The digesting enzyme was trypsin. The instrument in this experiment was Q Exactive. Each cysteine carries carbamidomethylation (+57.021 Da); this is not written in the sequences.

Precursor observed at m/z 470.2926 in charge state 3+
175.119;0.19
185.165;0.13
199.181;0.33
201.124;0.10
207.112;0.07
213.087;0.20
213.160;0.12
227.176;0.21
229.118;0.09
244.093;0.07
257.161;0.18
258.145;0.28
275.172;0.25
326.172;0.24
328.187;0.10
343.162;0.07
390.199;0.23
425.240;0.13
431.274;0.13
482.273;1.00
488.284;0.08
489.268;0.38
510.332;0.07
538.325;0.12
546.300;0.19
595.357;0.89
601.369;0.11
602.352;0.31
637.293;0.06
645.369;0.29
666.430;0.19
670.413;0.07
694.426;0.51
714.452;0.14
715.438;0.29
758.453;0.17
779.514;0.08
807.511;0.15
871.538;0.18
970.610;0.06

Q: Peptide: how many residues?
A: 12 residues in total.

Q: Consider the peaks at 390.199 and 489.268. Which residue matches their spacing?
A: It works out to 99.069, which fits valine (V) (residue mass 99.068).

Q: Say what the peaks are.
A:
275.172 y2 +QK
390.199 y3 +D
489.268 y4 +V
602.352 y5 +I
715.438 y6 +L
482.273 b4
595.357 b5 +L
694.426 b6 +V
807.511 b7 +L
510.332 b9 2+ +IV
257.161 y2-H2O
258.145 y2-NH3
175.119 b3-H2O 2+
666.430 a6
779.514 a7
185.165 internal LV-CO
199.181 internal LI-CO
201.124 internal DL-CO
213.087 internal PD
213.160 internal LV
227.176 internal LI
229.118 internal DL
244.093 internal DQ
326.172 internal LPD
328.187 internal DLV
343.162 internal VDQ
425.240 internal PDLV
538.325 internal PDLVL

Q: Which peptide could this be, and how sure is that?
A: RLPDLVLIVDQK [0.90]

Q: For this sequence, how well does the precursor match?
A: Theoretical m/z 470.2889; mass error +7.8 ppm.